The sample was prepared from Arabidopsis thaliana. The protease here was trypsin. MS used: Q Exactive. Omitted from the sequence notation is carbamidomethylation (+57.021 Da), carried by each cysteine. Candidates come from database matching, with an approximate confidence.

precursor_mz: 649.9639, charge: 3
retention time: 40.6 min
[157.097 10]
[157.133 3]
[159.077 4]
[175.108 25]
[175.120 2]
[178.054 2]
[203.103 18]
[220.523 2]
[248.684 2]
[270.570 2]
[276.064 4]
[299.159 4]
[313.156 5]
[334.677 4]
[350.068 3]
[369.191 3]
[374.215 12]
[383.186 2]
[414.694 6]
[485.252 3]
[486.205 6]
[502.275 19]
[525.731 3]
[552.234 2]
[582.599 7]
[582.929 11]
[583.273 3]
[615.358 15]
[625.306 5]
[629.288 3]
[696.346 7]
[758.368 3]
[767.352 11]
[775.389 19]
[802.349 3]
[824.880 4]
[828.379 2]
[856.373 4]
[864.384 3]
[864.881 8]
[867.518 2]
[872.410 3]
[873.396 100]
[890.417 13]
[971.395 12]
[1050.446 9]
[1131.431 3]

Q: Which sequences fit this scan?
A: TTPDRQQACN(+0.98)CIQGAAR (confidence 98%)

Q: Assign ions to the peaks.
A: a2 = 175.108, y1 = 175.120, b2 = 203.103, int. CN(+0.98) = 276.064, int. PDR = 369.191, y4 = 374.215, y5-17 = 485.252, y5 = 502.275, y9^2 = 525.731, y15^3 = 582.599, y15^3+i = 582.929, y6 = 615.358, int. PDRQQ = 625.306, int. PDRQQA = 696.346, y7-17 = 758.368, y13^2 = 767.352, y7 = 775.389, y15-18^2 = 864.384, y15-17^2 = 864.881, y15^2 = 873.396, y8 = 890.417, y9 = 1050.446